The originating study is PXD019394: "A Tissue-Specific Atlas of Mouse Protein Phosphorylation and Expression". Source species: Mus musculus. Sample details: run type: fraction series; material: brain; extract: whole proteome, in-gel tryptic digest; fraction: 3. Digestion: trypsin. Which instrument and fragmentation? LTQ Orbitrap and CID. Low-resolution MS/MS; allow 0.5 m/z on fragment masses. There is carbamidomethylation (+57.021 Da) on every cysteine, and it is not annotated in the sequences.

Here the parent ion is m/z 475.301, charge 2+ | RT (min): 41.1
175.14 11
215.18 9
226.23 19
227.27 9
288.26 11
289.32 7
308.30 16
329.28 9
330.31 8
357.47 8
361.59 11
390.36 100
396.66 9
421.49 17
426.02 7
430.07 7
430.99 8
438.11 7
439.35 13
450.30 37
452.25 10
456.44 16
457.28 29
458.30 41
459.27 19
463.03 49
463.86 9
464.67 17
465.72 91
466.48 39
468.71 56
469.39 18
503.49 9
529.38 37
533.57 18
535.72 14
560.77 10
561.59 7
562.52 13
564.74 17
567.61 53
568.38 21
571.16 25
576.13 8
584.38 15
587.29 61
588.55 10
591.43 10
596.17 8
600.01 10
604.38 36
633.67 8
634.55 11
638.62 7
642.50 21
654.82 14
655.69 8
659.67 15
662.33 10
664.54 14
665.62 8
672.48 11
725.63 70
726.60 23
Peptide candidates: {"LGHIAVALR": "99%"}
Modified residues: none
Chemical formula: C43H76N14O10
Calculated mass: 948.5869 Da
Intensity explained: 21%
From protein: Phosphatidylinositol 4-kinase alpha (Pi4ka, E9Q3L2)
Protein positions: 623-631
Specificity: one end was not made by the enzyme
Order not shown by the fragments: L1-G2
Ion assignments: 175.14 -> y1, 288.26 -> y2, 458.30 -> y4, 529.38 -> y5, 642.50 -> y6, 390.36 -> y7^2, 308.30 -> b3, 421.49 -> b4, 591.43 -> b6, 662.33 -> b7